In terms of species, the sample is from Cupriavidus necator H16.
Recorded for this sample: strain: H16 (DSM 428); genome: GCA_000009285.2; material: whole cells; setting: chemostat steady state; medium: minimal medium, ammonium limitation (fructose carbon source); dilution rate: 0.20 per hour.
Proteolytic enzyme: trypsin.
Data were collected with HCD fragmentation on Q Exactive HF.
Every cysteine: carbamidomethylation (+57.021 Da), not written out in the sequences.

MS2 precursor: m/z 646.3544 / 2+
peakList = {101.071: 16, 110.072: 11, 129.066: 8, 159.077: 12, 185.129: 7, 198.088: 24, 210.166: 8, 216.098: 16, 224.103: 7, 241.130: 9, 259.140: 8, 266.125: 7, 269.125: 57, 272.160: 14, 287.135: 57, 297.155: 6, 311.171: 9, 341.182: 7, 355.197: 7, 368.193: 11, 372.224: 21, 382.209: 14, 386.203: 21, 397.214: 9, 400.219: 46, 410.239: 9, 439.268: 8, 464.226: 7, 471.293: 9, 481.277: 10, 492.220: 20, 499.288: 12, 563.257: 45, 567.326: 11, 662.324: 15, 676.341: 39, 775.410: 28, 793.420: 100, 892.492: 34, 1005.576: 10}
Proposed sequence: GASAIVPEAGHAIV
Confidence: 0.99
Mods: none
Monoisotopic mass: 1290.6932 Da
Mass error: +0.8 ppm
Backbone bonds with an ion: 7 of 13
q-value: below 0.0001
Matched peaks: 439.268 (y4) | 567.326 (y6) | 793.420 (y8) | 397.214 (y8^2) | 892.492 (y9) | 1005.576 (y10) | 129.066 (b2) | 216.098 (b3) | 287.135 (b4) | 400.219 (b5) | 499.288 (b6) | 775.410 (y8-H2O) | 198.088 (b3-H2O) | 269.125 (b4-H2O) | 382.209 (b5-H2O) | 481.277 (b6-H2O) | 101.071 (a2) | 259.140 (a4) | 372.224 (a5) | 471.293 (a6) | 159.077 (AS internal) | 185.129 (AI internal) | 266.125 (AGH internal) | 272.160 (SAI internal) | 492.220 (PEAGH internal) | 563.257 (PEAGHA internal) | 110.072 (imm(H))